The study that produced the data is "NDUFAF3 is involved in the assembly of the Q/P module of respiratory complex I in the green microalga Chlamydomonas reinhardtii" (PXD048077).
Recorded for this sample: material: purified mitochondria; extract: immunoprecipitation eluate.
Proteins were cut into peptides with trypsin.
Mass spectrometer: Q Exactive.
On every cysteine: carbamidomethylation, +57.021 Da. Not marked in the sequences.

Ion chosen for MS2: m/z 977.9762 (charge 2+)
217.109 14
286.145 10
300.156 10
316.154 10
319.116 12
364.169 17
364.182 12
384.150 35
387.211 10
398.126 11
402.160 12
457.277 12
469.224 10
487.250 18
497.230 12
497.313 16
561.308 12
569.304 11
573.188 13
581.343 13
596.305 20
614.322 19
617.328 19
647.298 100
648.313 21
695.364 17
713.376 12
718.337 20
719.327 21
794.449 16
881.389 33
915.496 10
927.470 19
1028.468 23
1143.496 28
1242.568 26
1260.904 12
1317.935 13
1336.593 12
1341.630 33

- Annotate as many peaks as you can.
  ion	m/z
y3	364.169
b4-H2O	384.150
b4	402.160
b5-H2O	497.230
b6-H2O	596.305
b6	614.322
y5	647.298
b7-H2O	695.364
b7	713.376
y6	718.337
b8-H2O	794.449
y7	881.389
b9	927.470
y8	1028.468
y9	1143.496
y10	1242.568
y11	1341.630

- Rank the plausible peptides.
  ESQGLVVVDFYAPWCGK
Conf.: 0.99